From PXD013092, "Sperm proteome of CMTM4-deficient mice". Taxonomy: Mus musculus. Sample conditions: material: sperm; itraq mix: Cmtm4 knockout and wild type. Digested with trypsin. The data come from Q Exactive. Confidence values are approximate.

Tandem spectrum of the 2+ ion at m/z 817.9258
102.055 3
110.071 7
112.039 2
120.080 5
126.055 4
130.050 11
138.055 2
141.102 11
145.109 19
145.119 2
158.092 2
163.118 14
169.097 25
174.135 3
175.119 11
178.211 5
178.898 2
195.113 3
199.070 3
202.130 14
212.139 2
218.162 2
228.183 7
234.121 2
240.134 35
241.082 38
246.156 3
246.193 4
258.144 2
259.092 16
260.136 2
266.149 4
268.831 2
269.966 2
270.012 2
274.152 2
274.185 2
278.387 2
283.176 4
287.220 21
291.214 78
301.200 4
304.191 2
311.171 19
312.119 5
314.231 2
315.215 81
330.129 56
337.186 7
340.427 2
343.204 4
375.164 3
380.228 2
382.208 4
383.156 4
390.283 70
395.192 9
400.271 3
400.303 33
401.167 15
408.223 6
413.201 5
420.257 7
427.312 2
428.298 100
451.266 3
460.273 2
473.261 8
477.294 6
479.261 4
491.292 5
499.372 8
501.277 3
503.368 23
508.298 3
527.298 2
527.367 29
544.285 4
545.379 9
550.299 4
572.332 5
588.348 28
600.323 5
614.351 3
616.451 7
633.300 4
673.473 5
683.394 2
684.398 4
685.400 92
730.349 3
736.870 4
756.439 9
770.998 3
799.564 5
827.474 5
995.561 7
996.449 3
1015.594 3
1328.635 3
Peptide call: (+42.01)-SEAAPAAPAAAPPAEK(+144.10)
Match confidence: almost certain, 99%
Other candidates: none close
Mods: acetylation on the N-terminus and an iTRAQ 4-plex tag on K16 | Formula: C69[13C]3H115N18[15N]O24 | Mass error: -3.8 ppm | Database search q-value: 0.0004 | Protein: Histone H1.2 (H1-2, P15864) | Organism: Mus musculus | Neutral mass: 1633.837 Da
Interpreted peaks: 685.400 = y5+, 291.214 = y1+, 330.129 = b3+, 241.082 = b2-H2O+, 240.134 = int. AAP, 588.348 = y4+, 311.171 = int. AAPA, 145.109 = tag ion, 259.092 = b2+, 401.167 = b4+, 130.050 = b1+, 756.439 = y6+, 395.192 = int. PPAE, 337.186 = int. PAAP, 420.257 = y2+, 995.561 = y9+, 408.223 = int. PAAPA, 491.292 = y3+, 312.119 = b3-H2O+, 827.474 = y7+, 479.261 = int. PAAPAA, 266.149 = int. APP, 383.156 = b4-H2O+, 102.055 = a1+, 274.185 = y1-NH3+